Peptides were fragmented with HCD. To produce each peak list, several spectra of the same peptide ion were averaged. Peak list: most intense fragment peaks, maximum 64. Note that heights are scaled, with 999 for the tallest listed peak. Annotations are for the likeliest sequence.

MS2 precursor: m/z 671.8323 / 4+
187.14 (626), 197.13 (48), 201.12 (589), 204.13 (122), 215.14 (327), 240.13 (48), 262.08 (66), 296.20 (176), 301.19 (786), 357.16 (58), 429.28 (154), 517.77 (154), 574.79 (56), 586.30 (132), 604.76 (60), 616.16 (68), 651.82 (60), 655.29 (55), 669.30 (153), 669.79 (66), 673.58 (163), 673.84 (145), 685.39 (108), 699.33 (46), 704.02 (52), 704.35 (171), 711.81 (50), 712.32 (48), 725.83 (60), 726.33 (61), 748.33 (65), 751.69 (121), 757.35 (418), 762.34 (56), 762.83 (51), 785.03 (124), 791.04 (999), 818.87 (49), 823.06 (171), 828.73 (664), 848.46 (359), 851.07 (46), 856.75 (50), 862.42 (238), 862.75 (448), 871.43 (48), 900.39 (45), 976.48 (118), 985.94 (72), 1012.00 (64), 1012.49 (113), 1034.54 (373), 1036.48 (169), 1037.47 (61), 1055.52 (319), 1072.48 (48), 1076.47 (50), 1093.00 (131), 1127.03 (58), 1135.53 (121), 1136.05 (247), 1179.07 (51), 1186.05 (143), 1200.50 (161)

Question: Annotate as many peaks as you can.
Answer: [(204.13, "y(2) +GK"), (301.19, "y(3) +P"), (429.28, "y(4) +K"), (685.39, "y(6) +QQ"), (848.46, "y(7) +Y"), (1034.54, "y(8) +W"), (517.77, "y(8)^2"), (586.30, "y(9)^2 +H"), (651.82, "y(10)^2 +M"), (976.48, "y(16)^2"), (1012.00, "y(17)^2 +A"), (1055.52, "y(18)^2 +S"), (1135.53, "y(19)^2 +C[Carbamidomethyl]"), (1186.05, "y(20)^2 +T"), (791.04, "y(20)^3"), (828.73, "y(21)^3 +I"), (862.42, "y(22)^3 +T"), (201.12, "b(2) +VT"), (757.35, "b(14)^2"), (1127.03, "y(19)-17^2"), (296.20, "b(3)-18"), (187.14, "int. TI-28"), (197.13, "int. TI-18"), (215.14, "int. TI"), (262.08, "int. TC[Carbamidomethyl]"), (862.75, "y(22)^3 13C"), (1012.49, "y(17)^2 13C"), (1136.05, "y(19)^2 13C")]

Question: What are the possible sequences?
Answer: {"VTITC[Carbamidomethyl]SASSRVGYMHWYQQKPGK": "99%"}

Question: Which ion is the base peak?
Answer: The ion y(20)^3 gives the peak at m/z 791.04; it corresponds to the last 20 residues (TCSASSRVGYMHWYQQKPGK), charge 3+.

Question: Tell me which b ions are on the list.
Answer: b2 and b14.

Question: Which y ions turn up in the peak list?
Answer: y2, y3, y4, y6, y7, y8, y9, y10, y16, y17, y18, y19, y20, y21 and y22.

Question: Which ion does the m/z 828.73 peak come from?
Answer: The identity of the m/z 828.73 peak is y(21)^3: the last 21 residues (ITCSASSRVGYMHWYQQKPGK), charge 3+.